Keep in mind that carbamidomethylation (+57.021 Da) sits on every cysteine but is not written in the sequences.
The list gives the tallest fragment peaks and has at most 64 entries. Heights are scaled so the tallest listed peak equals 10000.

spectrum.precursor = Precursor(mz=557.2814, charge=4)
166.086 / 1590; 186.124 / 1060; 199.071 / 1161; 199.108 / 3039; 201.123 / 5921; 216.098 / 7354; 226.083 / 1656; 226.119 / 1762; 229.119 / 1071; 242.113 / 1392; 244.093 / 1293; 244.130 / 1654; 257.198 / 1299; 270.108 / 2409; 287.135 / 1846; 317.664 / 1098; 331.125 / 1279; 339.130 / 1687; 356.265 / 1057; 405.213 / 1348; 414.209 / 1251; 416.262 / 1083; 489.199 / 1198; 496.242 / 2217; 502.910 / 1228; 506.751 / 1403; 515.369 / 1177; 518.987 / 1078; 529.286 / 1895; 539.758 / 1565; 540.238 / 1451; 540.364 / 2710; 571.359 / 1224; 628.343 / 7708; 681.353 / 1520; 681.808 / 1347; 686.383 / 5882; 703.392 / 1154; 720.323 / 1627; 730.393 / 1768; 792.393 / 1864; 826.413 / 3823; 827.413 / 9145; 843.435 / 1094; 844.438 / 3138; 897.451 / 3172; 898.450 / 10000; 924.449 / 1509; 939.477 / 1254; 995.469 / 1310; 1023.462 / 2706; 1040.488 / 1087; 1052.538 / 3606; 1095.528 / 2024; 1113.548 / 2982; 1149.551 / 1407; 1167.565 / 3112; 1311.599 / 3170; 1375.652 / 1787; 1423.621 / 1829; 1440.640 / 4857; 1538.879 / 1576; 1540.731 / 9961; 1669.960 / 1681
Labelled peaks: 166.09 y1 | 257.20 b2 | 331.13 int(SQD) | 356.27 b3 | 405.21 y7^2 | 489.20 int(DPEF) | 496.24 y4 | 571.36 b5 | 681.35 y6 | 686.38 b6 | 792.39 y7-NH3 | 924.45 y8 | 1052.54 y9 | 1149.55 y10-H2O | 1167.57 y10 | 1540.73 y13
Peptide call: KKVSQDPEFDKDQGKKSDF [99%]
Theoretical neutral mass: 2225.0964 Da; Precursor mass error: +0.0 ppm; Cleavages seen: 11 of 18; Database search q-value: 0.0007; Organism: Caenorhabditis elegans; Precursor neutral mass: 2225.096 Da; Order not fixed by the main ion series: S4-Q5, P7-F9, G14-K15, K16-D18

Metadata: Sample from Caenorhabditis elegans. Sample conditions: strain: syp-4::ha(ie29); gfp::cosa-1(meIs8); genotype: HA-tagged SYP-4, GFP-tagged COSA-1; material: meiotic nuclei from germline; time: young adult (48 hours after L1); medium: peptone-enriched nematode growth medium with E. coli OP50; treatment: bait: anti-HA antibody (SYP-4::HA); extract: anti-HA immunoprecipitation, in-gel digestion. Cleaved with chymotrypsin.